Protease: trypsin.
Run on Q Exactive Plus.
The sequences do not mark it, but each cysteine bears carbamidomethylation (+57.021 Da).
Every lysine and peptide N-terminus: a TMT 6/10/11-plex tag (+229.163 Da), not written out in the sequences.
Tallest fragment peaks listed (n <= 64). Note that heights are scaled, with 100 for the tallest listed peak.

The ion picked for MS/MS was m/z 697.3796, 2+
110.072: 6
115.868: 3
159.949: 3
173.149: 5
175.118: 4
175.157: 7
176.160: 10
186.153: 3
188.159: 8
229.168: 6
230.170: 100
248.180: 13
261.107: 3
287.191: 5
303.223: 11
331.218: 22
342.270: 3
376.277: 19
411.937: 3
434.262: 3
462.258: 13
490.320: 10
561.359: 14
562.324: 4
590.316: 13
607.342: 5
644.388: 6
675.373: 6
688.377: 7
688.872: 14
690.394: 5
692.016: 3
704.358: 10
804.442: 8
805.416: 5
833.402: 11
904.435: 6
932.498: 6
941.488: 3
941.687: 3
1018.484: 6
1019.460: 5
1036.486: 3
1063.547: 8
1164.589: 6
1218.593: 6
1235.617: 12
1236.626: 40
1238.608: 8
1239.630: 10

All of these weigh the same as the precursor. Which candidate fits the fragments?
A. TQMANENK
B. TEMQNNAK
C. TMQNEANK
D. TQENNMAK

Option C, TMQNEANK. Counting the matched b and y ions gives 8 for A, 6 for B, 14 for C and 4 for D.

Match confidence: 0.99
Annotation:
- 230.170: tag ion
- 331.218: b1
- 376.277: y1
- 561.359: y3
- 688.872: p-17^2
- 462.258: b2
- 590.316: b3
- 833.402: b5
- 303.223: a1
- 490.320: y2
- 704.358: b4
- 1063.547: y7
- 804.442: y5
- 688.377: p-18^2
- 932.498: y6
- 1018.484: b7
- 904.435: b6
- 690.394: y4
- 562.324: a3
- 434.262: a2